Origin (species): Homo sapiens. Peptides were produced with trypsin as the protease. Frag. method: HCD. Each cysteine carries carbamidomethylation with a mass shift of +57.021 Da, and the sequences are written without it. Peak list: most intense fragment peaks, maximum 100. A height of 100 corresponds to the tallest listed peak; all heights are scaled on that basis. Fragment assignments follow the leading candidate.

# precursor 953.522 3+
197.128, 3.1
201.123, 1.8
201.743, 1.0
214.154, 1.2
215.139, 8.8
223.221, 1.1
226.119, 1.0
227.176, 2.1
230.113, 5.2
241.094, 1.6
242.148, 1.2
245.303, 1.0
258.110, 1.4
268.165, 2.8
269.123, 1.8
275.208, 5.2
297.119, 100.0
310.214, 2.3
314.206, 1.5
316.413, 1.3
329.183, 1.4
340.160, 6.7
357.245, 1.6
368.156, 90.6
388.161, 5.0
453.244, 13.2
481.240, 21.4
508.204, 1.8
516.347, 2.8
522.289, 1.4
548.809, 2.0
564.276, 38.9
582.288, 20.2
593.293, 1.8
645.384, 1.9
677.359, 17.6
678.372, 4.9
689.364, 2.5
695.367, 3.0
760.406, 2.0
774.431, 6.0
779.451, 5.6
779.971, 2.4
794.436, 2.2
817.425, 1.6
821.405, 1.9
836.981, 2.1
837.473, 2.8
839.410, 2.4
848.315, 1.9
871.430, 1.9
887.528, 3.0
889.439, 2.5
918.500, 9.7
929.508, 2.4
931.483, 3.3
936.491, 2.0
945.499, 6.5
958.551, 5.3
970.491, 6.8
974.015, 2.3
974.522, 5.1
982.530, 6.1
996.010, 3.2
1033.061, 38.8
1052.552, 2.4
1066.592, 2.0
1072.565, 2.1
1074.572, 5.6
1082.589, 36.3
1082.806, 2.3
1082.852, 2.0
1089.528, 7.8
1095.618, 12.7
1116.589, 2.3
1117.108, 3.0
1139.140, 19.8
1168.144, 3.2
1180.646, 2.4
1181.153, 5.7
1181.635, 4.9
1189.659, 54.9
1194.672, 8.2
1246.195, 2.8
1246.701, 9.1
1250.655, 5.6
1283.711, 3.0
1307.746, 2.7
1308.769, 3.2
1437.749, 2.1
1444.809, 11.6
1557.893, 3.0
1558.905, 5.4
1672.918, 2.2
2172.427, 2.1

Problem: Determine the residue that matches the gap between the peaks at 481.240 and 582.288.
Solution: The separation is 101.048, consistent with threonine (T) at residue mass 101.048.

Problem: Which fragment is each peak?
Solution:
- y2, 275.208
- y4, 516.347
- y5, 645.384
- y6, 774.431
- y7, 887.528
- y8, 958.551
- y9, 1095.618
- y10, 1194.672
- y11, 1307.746
- y12, 1444.809
- y13, 1557.893
- y13^2+, 779.451
- y14, 1672.918
- y14^2+, 836.981
- y15^2+, 918.500
- y16^2+, 982.530
- y17^2+, 1033.061
- y18^2+, 1082.589
- y19^2+, 1139.140
- y20^2+, 1189.659
- y21^2+, 1246.195
- b3, 297.119
- b4, 368.156
- b5, 481.240
- b6, 582.288
- b7, 695.367
- b8, 794.436
- y16-17^2+, 974.015
- y20-18^2+, 1180.646
- y20-17^2+, 1181.153
- b6-18, 564.276
- b7-18, 677.359
- a3, 269.123
- a4, 340.160
- a5, 453.244
- internal-IT-18, 197.128
- internal-VT, 201.123
- internal-QI-28, 214.154
- internal-IT, 215.139
- internal-TQ, 230.113
- internal-QI, 242.148
- internal-EQ, 258.110
- internal-TLV, 314.206
- internal-VTQ, 329.183
- internal-TQYD, 508.204
- y16-17^2+ 13C, 974.522
- y13 13C, 1558.905

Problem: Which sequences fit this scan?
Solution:
* (pyro)-QGQAITLVTQYDIHLVHAIEEQIKK | 99%

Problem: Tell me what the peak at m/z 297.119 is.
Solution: That peak, m/z 297.119, is b3: the first 3 residues (QGQ), charge 1+.

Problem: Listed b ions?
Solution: b3, b4, b5, b6, b7 and b8.

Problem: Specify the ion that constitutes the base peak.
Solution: The signal at m/z 297.119 corresponds to b3, namely the first 3 residues (QGQ), charge 1+.